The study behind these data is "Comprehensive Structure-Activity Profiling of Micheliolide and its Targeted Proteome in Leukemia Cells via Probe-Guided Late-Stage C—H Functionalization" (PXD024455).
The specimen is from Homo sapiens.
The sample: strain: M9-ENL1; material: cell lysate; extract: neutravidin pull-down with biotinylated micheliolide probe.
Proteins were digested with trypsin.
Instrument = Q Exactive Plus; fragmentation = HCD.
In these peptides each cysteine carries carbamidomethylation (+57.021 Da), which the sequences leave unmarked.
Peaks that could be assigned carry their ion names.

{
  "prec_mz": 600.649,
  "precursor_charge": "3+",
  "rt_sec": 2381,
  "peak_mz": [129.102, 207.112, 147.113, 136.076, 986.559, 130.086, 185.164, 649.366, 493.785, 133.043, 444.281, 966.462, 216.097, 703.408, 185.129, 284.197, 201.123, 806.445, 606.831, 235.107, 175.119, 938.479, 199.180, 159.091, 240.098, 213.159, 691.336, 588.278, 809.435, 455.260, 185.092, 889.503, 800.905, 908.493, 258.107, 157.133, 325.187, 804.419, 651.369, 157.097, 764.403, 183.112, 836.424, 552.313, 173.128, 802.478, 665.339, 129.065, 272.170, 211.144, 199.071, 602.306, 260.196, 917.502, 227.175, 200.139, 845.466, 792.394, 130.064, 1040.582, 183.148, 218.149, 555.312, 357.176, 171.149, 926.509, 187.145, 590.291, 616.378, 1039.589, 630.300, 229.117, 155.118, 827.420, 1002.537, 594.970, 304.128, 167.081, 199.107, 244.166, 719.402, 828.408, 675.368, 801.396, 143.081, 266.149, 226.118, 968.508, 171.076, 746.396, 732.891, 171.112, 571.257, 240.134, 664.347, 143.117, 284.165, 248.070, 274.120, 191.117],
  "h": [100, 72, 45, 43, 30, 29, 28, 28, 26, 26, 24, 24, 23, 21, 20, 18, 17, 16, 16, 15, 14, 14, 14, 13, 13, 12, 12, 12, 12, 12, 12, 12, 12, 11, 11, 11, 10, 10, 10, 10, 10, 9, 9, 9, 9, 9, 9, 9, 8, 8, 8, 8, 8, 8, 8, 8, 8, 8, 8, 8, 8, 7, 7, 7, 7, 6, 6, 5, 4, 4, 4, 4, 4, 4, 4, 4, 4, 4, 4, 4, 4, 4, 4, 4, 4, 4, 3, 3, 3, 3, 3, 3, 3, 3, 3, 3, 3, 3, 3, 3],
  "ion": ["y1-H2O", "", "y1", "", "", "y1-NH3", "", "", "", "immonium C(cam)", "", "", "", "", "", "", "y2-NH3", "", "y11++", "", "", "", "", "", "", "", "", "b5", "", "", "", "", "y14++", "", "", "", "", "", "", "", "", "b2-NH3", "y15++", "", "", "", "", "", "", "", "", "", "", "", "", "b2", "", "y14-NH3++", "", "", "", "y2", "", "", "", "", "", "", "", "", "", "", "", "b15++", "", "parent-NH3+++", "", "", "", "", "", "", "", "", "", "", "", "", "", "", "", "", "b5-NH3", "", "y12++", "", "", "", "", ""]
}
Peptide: KALCDPLEEVREAAAK
Estimated confidence: 0.90
Modified residues: only the fixed ones; Formula: C76H130N22O26S; Protein: Stalled ribosome sensor GCN1 (GCN1, Q92616); Taxon: Homo sapiens; Neutral mass: 1798.925 Da; Residues whose order the peaks leave open: L3-C4, P6-A14